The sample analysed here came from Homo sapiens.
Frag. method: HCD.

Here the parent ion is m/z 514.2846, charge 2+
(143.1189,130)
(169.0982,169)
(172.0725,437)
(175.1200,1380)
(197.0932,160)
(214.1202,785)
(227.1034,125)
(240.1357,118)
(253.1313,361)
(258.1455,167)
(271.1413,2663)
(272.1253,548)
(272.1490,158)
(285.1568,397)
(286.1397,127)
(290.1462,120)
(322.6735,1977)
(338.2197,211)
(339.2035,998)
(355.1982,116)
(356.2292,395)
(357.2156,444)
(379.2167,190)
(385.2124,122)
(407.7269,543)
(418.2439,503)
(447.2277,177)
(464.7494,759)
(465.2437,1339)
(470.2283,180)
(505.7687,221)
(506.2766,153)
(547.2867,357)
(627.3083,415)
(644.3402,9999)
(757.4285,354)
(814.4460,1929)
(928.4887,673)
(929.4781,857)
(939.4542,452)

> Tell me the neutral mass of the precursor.
With 1.00728 as the proton mass, (m/z − 1.00728) × 2 = 1026.555 Da.

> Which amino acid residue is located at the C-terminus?
R, that is, arginine.

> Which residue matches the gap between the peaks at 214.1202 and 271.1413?
gap=57.0211; residue=glycine (G); residue mass=57.0215

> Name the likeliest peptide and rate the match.
VNGLPEKDR
Confidence: 0.99
Not ruled out: none

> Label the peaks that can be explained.
175.1200: y1
290.1462: y2
418.2439: y3
547.2867: y4
644.3402: y5
322.6735: y5^2
757.4285: y6
379.2167: y6^2
814.4460: y7
407.7269: y7^2
928.4887: y8
464.7494: y8^2
214.1202: b2
271.1413: b3
627.3083: y5-17
197.0932: b2-17
253.1313: b3-18
505.7687: precursor-17^2
172.0725: internal NG
227.1034: internal PE
240.1357: internal EK-18
258.1455: internal EK
285.1568: internal NGL
355.1982: internal PEK
470.2283: internal PEKD

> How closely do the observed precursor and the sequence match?
The m/z should be 514.2802 in theory, so the error is +8.6 ppm.

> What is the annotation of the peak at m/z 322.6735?
Assignment for m/z 322.6735: y5^2, i.e. the last 5 residues (PEKDR), charge 2+.